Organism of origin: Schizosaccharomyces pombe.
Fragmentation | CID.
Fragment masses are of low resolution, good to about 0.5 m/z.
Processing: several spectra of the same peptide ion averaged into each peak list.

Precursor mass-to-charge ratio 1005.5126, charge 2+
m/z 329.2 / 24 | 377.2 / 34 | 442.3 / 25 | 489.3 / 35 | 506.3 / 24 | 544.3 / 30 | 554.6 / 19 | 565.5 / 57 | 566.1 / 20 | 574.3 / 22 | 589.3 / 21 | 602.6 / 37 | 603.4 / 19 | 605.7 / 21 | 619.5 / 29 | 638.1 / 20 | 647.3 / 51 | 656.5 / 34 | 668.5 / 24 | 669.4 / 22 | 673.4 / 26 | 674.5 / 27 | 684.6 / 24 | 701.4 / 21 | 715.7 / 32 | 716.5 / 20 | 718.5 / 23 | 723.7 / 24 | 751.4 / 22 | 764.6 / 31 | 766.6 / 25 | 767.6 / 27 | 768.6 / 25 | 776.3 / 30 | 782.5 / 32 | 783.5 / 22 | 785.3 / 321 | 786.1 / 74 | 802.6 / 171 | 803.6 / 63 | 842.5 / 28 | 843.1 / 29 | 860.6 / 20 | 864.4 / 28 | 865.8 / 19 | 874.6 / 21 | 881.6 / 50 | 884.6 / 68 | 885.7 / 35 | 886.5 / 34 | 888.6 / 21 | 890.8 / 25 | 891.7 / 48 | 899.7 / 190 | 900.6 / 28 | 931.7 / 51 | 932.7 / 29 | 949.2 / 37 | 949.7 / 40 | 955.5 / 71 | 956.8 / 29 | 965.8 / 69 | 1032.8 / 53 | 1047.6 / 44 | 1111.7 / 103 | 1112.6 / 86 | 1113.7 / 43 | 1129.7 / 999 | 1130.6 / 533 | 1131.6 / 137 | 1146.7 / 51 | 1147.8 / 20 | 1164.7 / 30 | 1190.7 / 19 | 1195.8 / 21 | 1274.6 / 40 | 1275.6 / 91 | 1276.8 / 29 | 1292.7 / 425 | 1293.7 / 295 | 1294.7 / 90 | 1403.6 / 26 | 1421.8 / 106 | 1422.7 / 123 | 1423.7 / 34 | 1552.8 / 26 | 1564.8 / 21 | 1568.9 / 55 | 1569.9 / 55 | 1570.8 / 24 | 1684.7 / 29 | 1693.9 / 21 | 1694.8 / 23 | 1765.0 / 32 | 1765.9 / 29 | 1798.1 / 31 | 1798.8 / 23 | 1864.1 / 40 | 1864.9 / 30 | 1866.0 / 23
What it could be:
1. LVNDFEYPTESLREAVK	0.99
Molecular formula: C90H140N22O30
Intensity explained: 66%
Backbone bonds with an ion: 15 of 16
Source protein: Hexokinase-2 (hxk2, P50521)
Location: 12-28
Taxon: Schizosaccharomyces pombe
Order taken from the database: S11-L12
Explained peaks: 442.3 -> b4, 565.5 -> y10²⁺, 589.3 -> b5, 602.6 -> y5, 603.4 -> y5 M+1, 701.4 -> b6-NH3, 718.5 -> b6, 785.3 -> y13²⁺, 802.6 -> y7, 803.6 -> y7 M+1, 842.5 -> y14²⁺, 864.4 -> b7-NH3, 881.6 -> b7, 899.7 -> y15²⁺, 931.7 -> y8, 932.7 -> y8 M+1, 949.2 -> y16²⁺, 1032.8 -> y9, 1111.7 -> y10-H2O, 1112.6 -> y10-H2O M+1, 1129.7 -> y10, 1130.6 -> y10 M+1, 1190.7 -> b10-H2O, 1275.6 -> y11-NH3, 1292.7 -> y11, 1293.7 -> y11 M+1, 1421.8 -> y12, 1564.8 -> b13, 1568.9 -> y13, 1569.9 -> y13 M+1, 1693.9 -> b14, 1694.8 -> b14 M+1, 1765.0 -> b15, 1765.9 -> b15 M+1, 1798.1 -> y15, 1864.1 -> b16, 1864.9 -> b16 M+1